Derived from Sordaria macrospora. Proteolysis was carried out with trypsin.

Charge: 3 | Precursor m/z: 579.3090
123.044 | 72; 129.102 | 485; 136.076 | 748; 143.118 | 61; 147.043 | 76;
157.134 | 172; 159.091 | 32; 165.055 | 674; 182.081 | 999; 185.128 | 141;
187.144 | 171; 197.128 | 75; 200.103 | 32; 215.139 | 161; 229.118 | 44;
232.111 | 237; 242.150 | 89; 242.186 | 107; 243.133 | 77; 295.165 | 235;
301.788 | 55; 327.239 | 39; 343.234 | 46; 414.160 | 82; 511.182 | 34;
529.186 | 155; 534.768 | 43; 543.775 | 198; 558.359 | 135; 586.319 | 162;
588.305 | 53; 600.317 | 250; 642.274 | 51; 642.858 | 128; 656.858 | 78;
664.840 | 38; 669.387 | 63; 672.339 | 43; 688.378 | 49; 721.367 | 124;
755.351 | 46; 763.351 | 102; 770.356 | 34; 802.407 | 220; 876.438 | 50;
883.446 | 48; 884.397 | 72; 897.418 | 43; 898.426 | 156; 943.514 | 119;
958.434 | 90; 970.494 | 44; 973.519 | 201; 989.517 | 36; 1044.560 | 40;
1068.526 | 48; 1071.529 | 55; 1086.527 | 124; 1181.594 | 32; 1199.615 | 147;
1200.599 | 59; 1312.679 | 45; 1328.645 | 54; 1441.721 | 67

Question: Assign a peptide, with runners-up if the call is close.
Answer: KLTSKPSNDDLLEIY (prob. 99%)

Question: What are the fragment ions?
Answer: 136.076 is Imm-Y, 182.081 is y1, 242.186 is b2, 295.165 is y2, 343.234 is b3, 414.160 is int(PSND), 529.186 is int(PSNDD), 534.768 is b10-H2O++, 543.775 is b10++, 558.359 is b5, 600.317 is b11++, 642.274 is int(PSNDDL), 656.858 is b12++, 1068.526 is b10-H2O, 1199.615 is b11

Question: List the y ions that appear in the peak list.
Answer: y1 and y2.